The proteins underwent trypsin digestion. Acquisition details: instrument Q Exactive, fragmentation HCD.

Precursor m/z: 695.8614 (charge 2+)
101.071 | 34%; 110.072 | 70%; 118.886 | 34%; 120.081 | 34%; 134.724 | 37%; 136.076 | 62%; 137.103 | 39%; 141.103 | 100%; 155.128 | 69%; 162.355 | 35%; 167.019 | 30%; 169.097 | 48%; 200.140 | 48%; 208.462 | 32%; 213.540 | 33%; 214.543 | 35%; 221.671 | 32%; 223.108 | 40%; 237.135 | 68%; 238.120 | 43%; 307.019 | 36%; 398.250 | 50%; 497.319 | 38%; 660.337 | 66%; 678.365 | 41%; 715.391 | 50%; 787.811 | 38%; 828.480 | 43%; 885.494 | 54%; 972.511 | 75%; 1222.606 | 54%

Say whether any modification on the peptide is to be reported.
Affirmative: a heavy SILAC label on K14.

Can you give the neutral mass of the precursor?
Computed: 1389.708 Da. Method: (m/z − 1.00728) × 2.

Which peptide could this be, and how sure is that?
APSYSGLSMVSGVK[+8.0142]
Reliability: secure, 99%

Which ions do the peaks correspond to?
y1 +K[+8.0142]: 155.128
y4 +SGV: 398.250
y5 +V: 497.319
y7 +SM: 715.391
y8 +L: 828.480
y9 +G: 885.494
y10 +S: 972.511
y12 +SY: 1222.606
y13++ +P: 660.337
b2 +AP: 169.097
b3-H2O: 238.120
a2: 141.103
immonium Y: 136.076